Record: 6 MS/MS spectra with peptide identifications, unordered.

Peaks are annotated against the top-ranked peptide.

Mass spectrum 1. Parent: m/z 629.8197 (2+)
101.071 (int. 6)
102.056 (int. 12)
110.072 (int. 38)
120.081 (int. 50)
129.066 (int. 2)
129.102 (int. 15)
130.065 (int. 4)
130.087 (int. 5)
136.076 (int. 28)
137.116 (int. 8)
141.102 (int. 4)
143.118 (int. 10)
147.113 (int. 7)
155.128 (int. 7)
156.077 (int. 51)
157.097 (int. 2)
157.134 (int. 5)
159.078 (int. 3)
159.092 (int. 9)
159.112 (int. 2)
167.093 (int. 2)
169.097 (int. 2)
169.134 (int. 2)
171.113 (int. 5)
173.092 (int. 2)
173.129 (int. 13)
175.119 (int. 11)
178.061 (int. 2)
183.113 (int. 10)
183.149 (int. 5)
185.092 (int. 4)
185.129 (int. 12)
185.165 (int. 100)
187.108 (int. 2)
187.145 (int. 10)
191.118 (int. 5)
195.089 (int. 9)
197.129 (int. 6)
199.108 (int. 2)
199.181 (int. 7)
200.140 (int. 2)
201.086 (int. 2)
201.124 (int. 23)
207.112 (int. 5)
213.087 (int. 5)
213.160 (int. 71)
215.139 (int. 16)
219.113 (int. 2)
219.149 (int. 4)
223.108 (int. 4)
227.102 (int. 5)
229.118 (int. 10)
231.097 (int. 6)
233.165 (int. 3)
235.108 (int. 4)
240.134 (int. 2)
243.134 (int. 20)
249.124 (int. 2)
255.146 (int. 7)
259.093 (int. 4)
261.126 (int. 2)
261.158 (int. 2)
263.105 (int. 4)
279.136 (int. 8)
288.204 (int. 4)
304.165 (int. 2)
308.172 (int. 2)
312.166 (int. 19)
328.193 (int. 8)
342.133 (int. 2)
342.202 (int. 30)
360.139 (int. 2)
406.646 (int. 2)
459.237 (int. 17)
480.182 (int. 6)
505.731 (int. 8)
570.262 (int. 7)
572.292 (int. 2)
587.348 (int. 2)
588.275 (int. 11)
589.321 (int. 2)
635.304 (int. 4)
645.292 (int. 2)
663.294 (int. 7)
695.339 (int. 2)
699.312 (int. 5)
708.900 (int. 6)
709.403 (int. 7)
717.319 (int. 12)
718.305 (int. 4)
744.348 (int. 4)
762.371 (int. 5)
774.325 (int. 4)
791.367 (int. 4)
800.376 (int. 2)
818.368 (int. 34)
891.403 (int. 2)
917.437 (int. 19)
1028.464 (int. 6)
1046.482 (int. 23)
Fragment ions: y1+ 156.077 | y2+ 255.146 | y3+ 312.166 | y4+ 459.237 | y5+ 588.275 | y6+ 717.319 | y7+ 818.368 | y8+ 917.437 | y9+ 1046.482 | b2+ 213.160 | b3+ 342.202 | y5-H2O+ 570.262 | y6-H2O+ 699.312 | y9-H2O+ 1028.464 | a2+ 185.165 | int GV-CO 129.102 | int GV 157.097 | int VT-CO 173.129 | int VT-H2O 183.113 | int VT 201.124 | int TE-H2O 213.087 | int LE-CO 215.139 | int EV 229.118 | int TE 231.097 | int LE 243.134 | int EE 259.093 | int FGV 304.165 | int TEE-H2O 342.133 | int TEE 360.139 | immonium E 102.056 | immonium H 110.072 | immonium F 120.081
Interpretation: VLEVTEEFGVH
How sure: confident, 99%
Elemental formula: C57H87N13O19 | Taxon: Homo sapiens | Measured neutral mass: 1257.625 Da | Residues whose order the peaks leave open: V1-L2

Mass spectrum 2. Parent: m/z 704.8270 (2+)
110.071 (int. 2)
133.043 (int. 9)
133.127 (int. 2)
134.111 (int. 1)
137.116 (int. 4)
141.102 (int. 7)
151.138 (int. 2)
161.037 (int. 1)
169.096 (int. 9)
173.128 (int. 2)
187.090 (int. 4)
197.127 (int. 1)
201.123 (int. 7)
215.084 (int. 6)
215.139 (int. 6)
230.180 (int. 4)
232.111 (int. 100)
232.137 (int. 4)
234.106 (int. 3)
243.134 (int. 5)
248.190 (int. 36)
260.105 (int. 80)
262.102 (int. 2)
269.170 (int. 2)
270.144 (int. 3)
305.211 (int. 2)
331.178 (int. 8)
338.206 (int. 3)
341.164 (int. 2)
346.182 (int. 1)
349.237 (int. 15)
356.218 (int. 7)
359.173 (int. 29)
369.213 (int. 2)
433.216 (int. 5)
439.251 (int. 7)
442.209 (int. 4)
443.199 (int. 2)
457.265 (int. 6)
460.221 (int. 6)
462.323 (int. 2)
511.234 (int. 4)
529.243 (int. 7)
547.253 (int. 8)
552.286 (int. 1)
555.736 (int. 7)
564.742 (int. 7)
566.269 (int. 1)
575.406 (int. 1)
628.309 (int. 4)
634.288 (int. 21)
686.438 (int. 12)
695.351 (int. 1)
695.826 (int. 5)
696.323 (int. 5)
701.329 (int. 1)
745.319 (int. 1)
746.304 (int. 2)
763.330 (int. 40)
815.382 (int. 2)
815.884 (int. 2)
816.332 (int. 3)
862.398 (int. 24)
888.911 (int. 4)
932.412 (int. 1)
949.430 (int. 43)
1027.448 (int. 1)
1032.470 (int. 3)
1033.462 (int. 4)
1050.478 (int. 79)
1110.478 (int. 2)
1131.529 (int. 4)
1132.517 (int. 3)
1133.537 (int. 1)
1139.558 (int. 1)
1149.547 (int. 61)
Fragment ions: y2+ 232.137 | y3+ 346.182 | y4+ 433.216 | y6+ 634.288 | y7+ 763.330 | y9+ 949.430 | y10+ 1050.478 | y11+ 1149.547 | b2+ 260.105 | b3+ 359.173 | b4+ 460.221 | b5+ 547.253 | b8+ 862.398 | y7-H2O+ 745.319 | y7-NH3+ 746.304 | y9-NH3+ 932.412 | y10-H2O+ 1032.470 | y11-H2O+ 1131.529 | y11-NH3+ 1132.517 | y11-H2O++ 566.269 | b3-H2O+ 341.164 | b4-H2O+ 442.209 | b5-H2O+ 529.243 | b6-H2O+ 628.309 | a1+ 133.043 | a2+ 232.111 | a3+ 331.178 | p-H2O++ 695.826 | int VT-CO 173.128 | int VT 201.123 | p-H2O++ isotope 696.323
Interpretation: C(cam)VVTSVESNSNGR
How sure: confident, 99%
Elemental formula: C54H93N19O23S | Taxon: Homo sapiens | Measured neutral mass: 1407.639 Da | Residues whose order the peaks leave open: C1-V2, G12-R13

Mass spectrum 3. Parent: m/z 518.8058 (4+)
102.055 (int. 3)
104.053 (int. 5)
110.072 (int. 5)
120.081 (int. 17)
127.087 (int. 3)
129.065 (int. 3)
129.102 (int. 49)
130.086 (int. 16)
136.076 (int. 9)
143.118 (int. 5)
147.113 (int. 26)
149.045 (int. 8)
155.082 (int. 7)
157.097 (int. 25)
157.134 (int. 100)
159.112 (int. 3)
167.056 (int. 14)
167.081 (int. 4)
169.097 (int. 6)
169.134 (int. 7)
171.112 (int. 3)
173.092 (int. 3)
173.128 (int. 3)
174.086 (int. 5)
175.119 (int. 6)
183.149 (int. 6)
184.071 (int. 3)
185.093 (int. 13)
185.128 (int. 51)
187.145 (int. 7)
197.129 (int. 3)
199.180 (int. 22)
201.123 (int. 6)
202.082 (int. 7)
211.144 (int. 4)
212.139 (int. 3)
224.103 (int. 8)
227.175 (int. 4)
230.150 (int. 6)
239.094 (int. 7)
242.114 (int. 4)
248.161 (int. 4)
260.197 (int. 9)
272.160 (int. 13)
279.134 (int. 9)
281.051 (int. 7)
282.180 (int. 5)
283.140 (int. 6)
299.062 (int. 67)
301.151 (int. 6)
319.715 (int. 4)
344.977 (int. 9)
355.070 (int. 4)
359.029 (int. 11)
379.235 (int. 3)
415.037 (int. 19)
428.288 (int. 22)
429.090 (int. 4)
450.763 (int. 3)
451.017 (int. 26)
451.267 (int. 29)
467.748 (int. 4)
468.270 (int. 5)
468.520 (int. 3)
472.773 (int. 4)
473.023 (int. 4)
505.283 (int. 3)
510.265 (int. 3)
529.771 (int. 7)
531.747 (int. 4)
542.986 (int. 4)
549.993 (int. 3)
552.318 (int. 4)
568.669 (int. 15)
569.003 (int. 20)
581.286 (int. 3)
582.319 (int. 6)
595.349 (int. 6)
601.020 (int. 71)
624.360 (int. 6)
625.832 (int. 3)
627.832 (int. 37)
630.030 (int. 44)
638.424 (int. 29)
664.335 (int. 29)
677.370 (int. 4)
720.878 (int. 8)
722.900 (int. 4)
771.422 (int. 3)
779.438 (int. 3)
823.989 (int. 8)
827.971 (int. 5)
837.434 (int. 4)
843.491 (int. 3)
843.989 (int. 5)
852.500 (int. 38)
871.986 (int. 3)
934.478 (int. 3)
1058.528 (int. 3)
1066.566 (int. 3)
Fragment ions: y1+ 147.113 | y2+ 260.197 | y4+ 428.288 | y6+ 638.424 | y6++ 319.715 | y16++ 823.989 | y17++ 852.500 | y17+++ 568.669 | y18+++ 601.020 | y18++++ 451.017 | y19+++ 630.030 | y19++++ 472.773 | b2+ 185.128 | b3+ 272.160 | y1-H2O+ 129.102 | y1-NH3+ 130.086 | y17-H2O++ 843.491 | y17-NH3++ 843.989 | a2+ 157.134 | int SPG-H2O 224.103 | int SPG 242.114 | int LPA 282.180 | int PLPA 379.235 | y18++++ isotope 451.267 | y19++++ isotope 473.023 | y17+++ isotope 569.003
Interpretation: ALSPGGGLRPNGQTKPLPALK
How sure: probable, 90%
Elemental formula: C92H158N28O26 | Taxon: Homo sapiens | Measured neutral mass: 2071.194 Da | Residues whose order the peaks leave open: A1-L2, G6-K15, P16-L17, P18-A19

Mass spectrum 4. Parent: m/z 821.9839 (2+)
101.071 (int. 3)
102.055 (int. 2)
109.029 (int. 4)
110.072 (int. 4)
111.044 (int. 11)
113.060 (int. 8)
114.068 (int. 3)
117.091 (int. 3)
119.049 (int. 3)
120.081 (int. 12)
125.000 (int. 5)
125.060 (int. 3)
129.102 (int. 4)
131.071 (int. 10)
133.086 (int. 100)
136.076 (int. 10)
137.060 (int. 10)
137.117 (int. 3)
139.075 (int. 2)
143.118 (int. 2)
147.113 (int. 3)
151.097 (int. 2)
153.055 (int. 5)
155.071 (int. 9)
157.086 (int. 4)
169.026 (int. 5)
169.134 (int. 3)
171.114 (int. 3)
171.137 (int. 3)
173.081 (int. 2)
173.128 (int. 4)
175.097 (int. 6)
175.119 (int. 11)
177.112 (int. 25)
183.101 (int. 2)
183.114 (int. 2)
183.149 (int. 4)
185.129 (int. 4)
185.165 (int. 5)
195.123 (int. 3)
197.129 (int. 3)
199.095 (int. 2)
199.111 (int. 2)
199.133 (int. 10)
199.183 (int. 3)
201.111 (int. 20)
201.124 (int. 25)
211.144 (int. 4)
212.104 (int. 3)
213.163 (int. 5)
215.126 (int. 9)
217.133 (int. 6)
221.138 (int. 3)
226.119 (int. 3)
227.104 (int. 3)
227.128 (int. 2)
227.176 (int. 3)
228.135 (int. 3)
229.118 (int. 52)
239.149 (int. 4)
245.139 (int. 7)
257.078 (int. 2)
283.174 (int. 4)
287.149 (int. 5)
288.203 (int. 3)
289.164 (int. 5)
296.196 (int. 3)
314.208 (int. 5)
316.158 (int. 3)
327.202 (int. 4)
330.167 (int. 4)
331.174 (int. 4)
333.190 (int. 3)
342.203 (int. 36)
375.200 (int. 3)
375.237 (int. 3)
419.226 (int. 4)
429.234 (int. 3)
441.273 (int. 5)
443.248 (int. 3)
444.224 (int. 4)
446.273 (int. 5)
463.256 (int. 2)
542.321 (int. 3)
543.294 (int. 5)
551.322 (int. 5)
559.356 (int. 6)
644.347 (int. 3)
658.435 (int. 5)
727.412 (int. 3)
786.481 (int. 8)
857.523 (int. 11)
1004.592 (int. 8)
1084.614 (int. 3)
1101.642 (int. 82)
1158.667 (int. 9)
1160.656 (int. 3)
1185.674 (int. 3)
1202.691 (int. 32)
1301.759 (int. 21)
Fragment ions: y1+ 175.119 | y2+ 288.203 | y3+ 375.237 | y4+ 446.273 | y5+ 559.356 | y7+ 786.481 | y8+ 857.523 | y9+ 1004.592 | y10+ 1101.642 | y10++ 551.322 | y11+ 1202.691 | y12+ 1301.759 | b2+ 229.118 | b3+ 342.203 | b4+ 441.273 | b5+ 542.321 | b10+ 1084.614 | y11-NH3+ 1185.674 | a2+ 201.124 | a3+ 314.208 | int LA 185.129 | int LI 227.176 | int QV 228.135 | int PFAQ 444.224 | int PFAQV 543.294 | immonium Q 101.071 | immonium F 120.081
Interpretation: DLIVTPFAQVLASLR
How sure: confident, 99%
Elemental formula: C76H127N19O21 | Measured neutral mass: 1641.953 Da | Residues whose order the peaks leave open: D1-L2, Q9-V10

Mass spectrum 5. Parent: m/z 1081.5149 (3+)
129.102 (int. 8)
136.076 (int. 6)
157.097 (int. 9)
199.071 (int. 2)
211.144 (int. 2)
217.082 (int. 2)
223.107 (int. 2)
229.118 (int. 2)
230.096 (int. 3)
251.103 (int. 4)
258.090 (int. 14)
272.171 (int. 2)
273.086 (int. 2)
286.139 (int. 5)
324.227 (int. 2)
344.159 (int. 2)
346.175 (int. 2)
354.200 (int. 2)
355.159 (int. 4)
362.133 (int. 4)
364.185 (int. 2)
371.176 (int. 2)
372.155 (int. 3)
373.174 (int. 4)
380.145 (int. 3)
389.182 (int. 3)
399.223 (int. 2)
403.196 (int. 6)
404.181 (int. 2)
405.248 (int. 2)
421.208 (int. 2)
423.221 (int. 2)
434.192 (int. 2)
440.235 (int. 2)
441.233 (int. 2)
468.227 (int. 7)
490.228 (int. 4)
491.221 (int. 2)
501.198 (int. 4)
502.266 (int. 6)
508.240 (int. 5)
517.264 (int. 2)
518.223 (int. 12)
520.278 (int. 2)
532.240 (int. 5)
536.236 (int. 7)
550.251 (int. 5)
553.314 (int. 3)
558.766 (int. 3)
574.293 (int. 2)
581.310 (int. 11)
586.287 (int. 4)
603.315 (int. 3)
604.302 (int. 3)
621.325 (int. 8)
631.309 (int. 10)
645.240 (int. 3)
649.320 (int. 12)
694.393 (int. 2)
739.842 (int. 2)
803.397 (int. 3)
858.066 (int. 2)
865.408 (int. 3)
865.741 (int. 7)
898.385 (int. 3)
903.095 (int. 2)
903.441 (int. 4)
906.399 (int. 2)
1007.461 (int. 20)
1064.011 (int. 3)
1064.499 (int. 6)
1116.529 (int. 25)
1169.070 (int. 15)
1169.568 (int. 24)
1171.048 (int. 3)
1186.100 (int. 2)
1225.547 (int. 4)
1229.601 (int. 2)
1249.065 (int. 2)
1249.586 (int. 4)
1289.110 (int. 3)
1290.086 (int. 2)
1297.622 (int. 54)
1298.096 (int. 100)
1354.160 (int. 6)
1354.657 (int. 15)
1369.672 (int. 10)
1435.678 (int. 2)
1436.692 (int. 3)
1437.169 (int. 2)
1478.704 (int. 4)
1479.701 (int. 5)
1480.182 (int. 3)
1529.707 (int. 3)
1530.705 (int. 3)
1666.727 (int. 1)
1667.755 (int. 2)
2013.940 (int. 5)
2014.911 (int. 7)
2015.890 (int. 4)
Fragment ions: y2+ 272.171 | y5+ 517.264 | y6+ 574.293 | y9+ 803.397 | y12++ 558.766 | y15+ 1369.672 | y16+ 1529.707 | y17+ 1666.727 | y20+ 2013.940 | y20++ 1007.461 | y23++ 1169.070 | y24++ 1249.065 | y25++ 1297.622 | y26++ 1354.160 | b2+ 157.097 | b3+ 286.139 | b4+ 373.174 | b5+ 536.236 | b6+ 649.320 | b8+ 906.399 | b10+ 1116.529 | b11+ 1229.601 | b19++ 1064.011 | b28++ 1435.678 | y12-NH3++ 550.251 | y25-NH3++ 1289.110 | b4-H2O+ 355.159 | b5-H2O+ 518.223 | b6-H2O+ 631.309 | a2+ 129.102 | a5+ 508.240 | a6+ 621.325 | int ES-H2O 199.071 | int LP 211.144 | int ES 217.082 | int SY-CO 223.107 | int VE 229.118 | int PC(cam)-CO 230.096 | int SY 251.103 | int PC(cam) 258.090 | int PLL 324.227 | int SYL-H2O 346.175 | int ESY-H2O 362.133 | int SYL 364.185 | int LPC(cam) 371.176 | int ESY 380.145 | int LPC(cam)P 468.227 | int PC(cam)PLL 581.310 | immonium Y 136.076 | y23++ isotope 1169.568 | y26++ isotope 1354.657 | y16+ isotope 1530.705
Interpretation: GVESYLPC(cam)PLLPSYHC(cam)PGVPSEASAGSGTPR
How sure: confident, 99%
Elemental formula: C141H216N38O46S2 | Taxon: Homo sapiens | Measured neutral mass: 3241.523 Da | Residues whose order the peaks leave open: G1-V2, P9-L10, P12-Y14, P17-V19, P20-E22, A23-A25, S27-G28, P30-R31

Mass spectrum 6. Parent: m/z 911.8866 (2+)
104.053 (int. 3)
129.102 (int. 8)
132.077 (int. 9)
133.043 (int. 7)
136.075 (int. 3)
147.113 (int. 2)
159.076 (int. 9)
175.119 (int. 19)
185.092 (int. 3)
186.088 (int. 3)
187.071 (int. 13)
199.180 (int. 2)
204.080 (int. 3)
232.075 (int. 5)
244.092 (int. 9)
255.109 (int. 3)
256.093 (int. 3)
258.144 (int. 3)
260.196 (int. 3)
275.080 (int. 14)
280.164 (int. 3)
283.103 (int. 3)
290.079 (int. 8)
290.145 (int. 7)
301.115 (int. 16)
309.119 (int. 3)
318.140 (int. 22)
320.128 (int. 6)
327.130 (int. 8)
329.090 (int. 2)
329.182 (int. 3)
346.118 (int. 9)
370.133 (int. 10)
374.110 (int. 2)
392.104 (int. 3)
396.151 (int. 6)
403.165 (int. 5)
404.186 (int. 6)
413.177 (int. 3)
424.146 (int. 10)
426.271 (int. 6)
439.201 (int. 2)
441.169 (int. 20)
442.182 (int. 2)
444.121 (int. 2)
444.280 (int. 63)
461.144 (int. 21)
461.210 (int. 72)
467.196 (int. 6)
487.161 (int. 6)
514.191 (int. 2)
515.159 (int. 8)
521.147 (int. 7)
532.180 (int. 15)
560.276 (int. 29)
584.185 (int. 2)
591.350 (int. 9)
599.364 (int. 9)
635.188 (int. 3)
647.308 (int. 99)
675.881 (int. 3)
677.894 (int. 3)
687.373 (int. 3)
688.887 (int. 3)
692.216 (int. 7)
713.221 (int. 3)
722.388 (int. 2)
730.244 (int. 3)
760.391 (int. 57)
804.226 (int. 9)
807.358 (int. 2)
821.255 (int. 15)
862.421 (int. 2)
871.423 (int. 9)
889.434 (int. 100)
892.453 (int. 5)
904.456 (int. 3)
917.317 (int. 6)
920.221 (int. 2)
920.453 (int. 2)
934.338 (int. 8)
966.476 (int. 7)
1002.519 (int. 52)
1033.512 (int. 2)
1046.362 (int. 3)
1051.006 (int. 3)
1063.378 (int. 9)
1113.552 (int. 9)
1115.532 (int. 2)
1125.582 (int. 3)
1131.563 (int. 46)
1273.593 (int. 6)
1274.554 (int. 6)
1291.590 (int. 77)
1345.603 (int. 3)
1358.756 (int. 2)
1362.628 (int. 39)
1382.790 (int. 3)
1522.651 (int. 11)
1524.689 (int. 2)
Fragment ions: y1+ 175.119 | y2+ 290.145 | y3+ 404.186 | y4+ 461.210 | y5+ 560.276 | y6+ 647.308 | y7+ 760.391 | y8+ 889.434 | y9+ 1002.519 | y10+ 1131.563 | y11+ 1291.590 | y12+ 1362.628 | y13+ 1522.651 | b2+ 187.071 | b3+ 301.115 | b4+ 461.144 | b5+ 532.180 | b6+ 692.216 | b7+ 821.255 | b8+ 934.338 | b9+ 1063.378 | y8-H2O+ 871.423 | y10-H2O+ 1113.552 | y11-NH3+ 1274.554 | y12-NH3+ 1345.603 | b3-H2O+ 283.103 | b4-NH3+ 444.121 | b5-NH3+ 515.159 | b7-NH3+ 804.226 | b8-NH3+ 917.317 | b9-NH3+ 1046.362 | a2+ 159.076 | int AN 186.088 | int C(cam)A-CO 204.080 | int C(cam)A 232.075 | int NC(cam) 275.080 | int C(cam)E 290.079 | int ANC(cam) 346.118 | int C(cam)AC(cam) 392.104 | int C(cam)EI 403.165 | int C(cam)AC(cam)E 521.147 | immonium C(cam) 133.043
Interpretation: DANC(cam)AC(cam)EIELSVGNDR
How sure: confident, 99%
Elemental formula: C70H115N23O30S2 | Taxon: Homo sapiens | Measured neutral mass: 1821.759 Da | Residues whose order the peaks leave open: D1-A2

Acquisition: Biological source: Homo sapiens. The technique used to fragment the peptides was HCD.